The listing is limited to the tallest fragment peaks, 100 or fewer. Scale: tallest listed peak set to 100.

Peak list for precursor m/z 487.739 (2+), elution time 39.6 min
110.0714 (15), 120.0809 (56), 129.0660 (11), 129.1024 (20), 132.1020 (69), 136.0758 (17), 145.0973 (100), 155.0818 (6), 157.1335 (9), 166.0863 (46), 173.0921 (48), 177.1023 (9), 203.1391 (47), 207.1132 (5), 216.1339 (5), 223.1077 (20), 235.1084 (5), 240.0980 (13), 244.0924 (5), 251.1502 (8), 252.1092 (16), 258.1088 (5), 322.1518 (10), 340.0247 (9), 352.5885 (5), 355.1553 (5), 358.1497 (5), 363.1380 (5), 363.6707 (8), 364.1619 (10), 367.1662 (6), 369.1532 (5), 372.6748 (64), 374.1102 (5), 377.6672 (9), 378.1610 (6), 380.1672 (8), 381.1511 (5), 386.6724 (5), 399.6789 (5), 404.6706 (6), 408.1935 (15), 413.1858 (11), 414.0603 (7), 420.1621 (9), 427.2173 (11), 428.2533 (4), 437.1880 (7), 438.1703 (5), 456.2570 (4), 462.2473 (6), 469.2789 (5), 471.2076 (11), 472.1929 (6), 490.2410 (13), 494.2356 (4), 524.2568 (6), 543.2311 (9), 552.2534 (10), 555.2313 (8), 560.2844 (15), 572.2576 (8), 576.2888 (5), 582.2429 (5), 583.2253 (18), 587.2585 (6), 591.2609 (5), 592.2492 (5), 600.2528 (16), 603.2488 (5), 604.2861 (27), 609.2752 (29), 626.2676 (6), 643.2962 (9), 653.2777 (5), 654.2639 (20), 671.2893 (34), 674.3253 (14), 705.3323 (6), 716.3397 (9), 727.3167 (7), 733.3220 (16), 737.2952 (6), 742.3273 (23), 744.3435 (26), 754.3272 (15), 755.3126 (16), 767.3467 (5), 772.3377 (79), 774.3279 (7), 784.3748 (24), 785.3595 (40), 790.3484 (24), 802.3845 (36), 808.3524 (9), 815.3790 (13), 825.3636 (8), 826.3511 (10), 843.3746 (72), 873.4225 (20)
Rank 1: TAQNHGYAL
Certainty: 99%
PTMs: none; Elemental formula: C42H63N13O14; Monoisotopic mass: 973.4617 Da; Intensity explained: 51%; Cleavages seen: 8 of 8; From protein: Carbamoyl-phosphate synthase [ammonia], mitochondrial (CPS1, P31327); Residues: 333-341; Taxon: Homo sapiens; Neutral mass: 973.463 Da; Order not shown by the fragments: none
Peak labels: 110.0714 (Imm-H) | 132.1020 (y(1)) | 136.0758 (Imm-Y) | 145.0973 (a(2)) | 155.0818 (b(2)-H2O) | 173.0921 (b(2)) | 203.1391 (y(2)) | 207.1132 (int YA-CO) | 235.1084 (int YA) | 252.1092 (int NH) | 358.1497 (int HGY) | 377.6672 (b(7)-H2O 2+) | 378.1610 (b(7)-NH3 2+) | 380.1672 (int QNH) | 386.6724 (b(7) 2+) | 413.1858 (b(8)-H2O 2+) | 437.1880 (int QNHG) | 472.1929 (int NHGY) | 524.2568 (a(5)) | 552.2534 (b(5)) | 560.2844 (y(5)) | 591.2609 (b(6)-H2O) | 592.2492 (b(6)-NH3) | 609.2752 (b(6)) | 674.3253 (y(6)) | 744.3435 (a(7)) | 754.3272 (b(7)-H2O) | 755.3126 (b(7)-NH3) | 772.3377 (b(7)) | 785.3595 (y(7)-NH3) | 802.3845 (y(7)) | 815.3790 (a(8)) | 825.3636 (b(8)-H2O) | 826.3511 (b(8)-NH3) | 843.3746 (b(8)) | 873.4225 (y(8))

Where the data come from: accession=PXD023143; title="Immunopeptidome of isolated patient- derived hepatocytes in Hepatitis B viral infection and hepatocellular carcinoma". Sample species: Homo sapiens. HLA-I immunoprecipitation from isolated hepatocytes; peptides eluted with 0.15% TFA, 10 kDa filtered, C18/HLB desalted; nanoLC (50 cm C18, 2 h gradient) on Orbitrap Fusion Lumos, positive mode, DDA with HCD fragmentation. Sample details: extract: HLA-I bound peptides (immunoprecipitation). Enzyme: none (no digestion step). Fragmentation: HCD; instrument: Orbitrap Fusion Lumos.